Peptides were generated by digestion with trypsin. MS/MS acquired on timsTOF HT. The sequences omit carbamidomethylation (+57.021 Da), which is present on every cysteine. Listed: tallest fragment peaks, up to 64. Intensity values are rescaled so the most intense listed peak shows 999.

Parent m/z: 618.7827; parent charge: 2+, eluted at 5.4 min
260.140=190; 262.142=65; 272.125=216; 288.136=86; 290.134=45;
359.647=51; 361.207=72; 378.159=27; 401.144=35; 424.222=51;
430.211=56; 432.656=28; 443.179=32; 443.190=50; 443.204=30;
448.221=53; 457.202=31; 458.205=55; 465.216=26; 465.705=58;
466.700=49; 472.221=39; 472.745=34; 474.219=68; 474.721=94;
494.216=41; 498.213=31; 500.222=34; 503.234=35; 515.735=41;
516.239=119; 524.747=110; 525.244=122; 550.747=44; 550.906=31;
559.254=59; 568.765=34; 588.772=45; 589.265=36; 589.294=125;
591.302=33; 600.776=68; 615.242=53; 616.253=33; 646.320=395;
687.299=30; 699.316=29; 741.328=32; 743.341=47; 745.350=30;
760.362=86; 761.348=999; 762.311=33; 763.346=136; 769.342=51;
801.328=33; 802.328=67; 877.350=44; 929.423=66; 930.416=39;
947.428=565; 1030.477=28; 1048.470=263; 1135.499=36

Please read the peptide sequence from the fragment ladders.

The 2+ precursor ion, m/z 618.7827, has neutral mass 1235.551 Da.

y ladder, starting at 19.018 for water plus a proton, read from the C-terminus:
y2 262.142: +243.124 = possibly D + K, or R + S
y3 361.207: +99.065 = V
y5 589.294: +228.087 = possibly M + P, or N + N
y6 646.320: +57.026 = G
y7 761.348: +115.028 = perhaps D
y8 947.428: +186.080 = W
y9 1048.470: +101.042 = T
y10 1135.499: +87.029 = S
From the final y ion to the whole peptide (MH+): 101.06 = T

Together the steps give TSTW[gap 115.028]G[gap 228.087]V[gap 243.124], with each open stretch written as its mass.

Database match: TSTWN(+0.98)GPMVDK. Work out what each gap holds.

N(+0.98) accounts for the 115.028 gap (calc. 115.027).
PM accounts for the 228.087 gap (calc. 228.093).
DK accounts for the 243.124 gap (calc. 243.122).
Its calculated mass is 1235.549 Da, and the precursor gives 1235.551.

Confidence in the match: 99%
What each peak is: 260.140: TW-28 internal; 262.142: y2; 272.125: b3-18; 288.136: TW internal; 290.134: b3; 361.207: y3; 458.205: b4-18; 465.216: y8-18^2+; 465.705: y8-17^2+; 474.219: y8^2+; 515.735: y9-18^2+; 516.239: y9-17^2+; 524.747: y9^2+; 559.254: y10-18^2+; 589.294: y5; 646.320: y6; 743.341: y7-18; 761.348: y7; 929.423: y8-18; 930.416: y8-17; 947.428: y8; 1030.477: y9-18; 1048.470: y9; 1135.499: y10